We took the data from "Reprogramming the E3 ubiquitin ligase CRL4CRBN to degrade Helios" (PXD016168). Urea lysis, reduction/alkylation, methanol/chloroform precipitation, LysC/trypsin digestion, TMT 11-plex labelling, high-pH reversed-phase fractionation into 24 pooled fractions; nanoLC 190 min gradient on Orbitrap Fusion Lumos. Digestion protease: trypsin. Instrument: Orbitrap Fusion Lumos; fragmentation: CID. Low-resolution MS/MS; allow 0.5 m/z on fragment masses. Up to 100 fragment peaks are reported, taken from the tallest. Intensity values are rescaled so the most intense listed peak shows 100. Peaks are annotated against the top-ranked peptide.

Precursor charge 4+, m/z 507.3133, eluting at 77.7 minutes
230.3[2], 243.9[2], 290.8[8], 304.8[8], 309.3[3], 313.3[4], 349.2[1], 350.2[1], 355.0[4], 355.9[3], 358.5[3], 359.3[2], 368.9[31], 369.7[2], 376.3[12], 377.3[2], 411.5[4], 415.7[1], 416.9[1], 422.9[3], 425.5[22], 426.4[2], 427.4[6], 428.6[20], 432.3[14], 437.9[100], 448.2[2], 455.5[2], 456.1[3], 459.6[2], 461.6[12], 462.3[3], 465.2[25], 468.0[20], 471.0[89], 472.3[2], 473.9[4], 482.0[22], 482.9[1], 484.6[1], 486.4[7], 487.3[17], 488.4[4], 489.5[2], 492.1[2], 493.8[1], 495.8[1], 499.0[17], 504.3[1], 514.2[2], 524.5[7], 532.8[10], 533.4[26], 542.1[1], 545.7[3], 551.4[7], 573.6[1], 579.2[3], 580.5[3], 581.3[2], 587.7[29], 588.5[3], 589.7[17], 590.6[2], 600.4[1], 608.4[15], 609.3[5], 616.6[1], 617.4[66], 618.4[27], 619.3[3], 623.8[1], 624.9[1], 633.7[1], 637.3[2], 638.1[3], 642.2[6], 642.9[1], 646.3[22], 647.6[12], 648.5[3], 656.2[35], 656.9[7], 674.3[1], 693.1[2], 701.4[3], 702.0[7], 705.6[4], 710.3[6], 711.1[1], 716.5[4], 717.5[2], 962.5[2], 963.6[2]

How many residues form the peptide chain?
Residue count: 13.

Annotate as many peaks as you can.
- y1+, 376.3
- y3+, 617.4
- y4+, 716.5
- y7++, 532.8
- y8++, 589.7
- y9++, 646.3
- b3+, 608.4
- b3++, 304.8
- b4++, 368.9
- b5++, 425.5
- b6+, 962.5
- b6++, 482.0
- b8++, 587.7
- b9++, 656.2
- b9+++, 437.9
- b10++, 705.6
- b10+++, 471.0
- y2-H2O+, 486.4
- y2-NH3+, 487.3
- y1+ isotope, 377.3
- y2-NH3+ isotope, 488.4
- b3+ isotope, 609.3
- y3+ isotope, 618.4
- y4+ isotope, 717.5

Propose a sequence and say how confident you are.
[TMT6plex]-QLHQLLPNHVLQK[TMT6plex]
Probability: 0.99

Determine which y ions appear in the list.
y1, y3, y4, y7, y8 and y9.